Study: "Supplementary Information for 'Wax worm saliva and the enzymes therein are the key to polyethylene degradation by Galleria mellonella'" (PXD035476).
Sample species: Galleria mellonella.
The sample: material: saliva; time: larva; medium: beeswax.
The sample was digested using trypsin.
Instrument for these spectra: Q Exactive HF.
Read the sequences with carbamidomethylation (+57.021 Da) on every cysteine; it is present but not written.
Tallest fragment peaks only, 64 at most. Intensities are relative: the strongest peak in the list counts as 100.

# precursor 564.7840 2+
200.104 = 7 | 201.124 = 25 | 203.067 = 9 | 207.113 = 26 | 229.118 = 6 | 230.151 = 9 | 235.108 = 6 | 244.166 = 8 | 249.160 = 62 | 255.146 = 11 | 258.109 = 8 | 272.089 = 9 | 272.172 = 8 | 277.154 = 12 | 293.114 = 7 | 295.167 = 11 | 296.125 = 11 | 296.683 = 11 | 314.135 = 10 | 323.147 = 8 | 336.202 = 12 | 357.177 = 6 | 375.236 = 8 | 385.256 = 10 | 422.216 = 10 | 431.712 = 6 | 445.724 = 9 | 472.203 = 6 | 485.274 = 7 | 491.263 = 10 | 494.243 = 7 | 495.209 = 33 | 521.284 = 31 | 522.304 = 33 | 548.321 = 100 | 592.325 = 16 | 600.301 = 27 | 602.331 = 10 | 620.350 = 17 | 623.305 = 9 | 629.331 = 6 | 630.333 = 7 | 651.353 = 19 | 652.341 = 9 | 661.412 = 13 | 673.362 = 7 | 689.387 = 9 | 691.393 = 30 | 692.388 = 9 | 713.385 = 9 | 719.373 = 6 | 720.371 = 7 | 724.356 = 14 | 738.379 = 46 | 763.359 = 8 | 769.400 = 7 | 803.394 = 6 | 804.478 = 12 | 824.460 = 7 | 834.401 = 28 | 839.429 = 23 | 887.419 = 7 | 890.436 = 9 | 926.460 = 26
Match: AYKQEVDLY
P(correct): 0.55
Precursor neutral mass: 1127.553 Da
Assignments:
  207.113 a2
  235.108 b2
  277.154 y2-H2O
  295.167 y2
  491.263 b4
  719.373 b6
  834.401 b7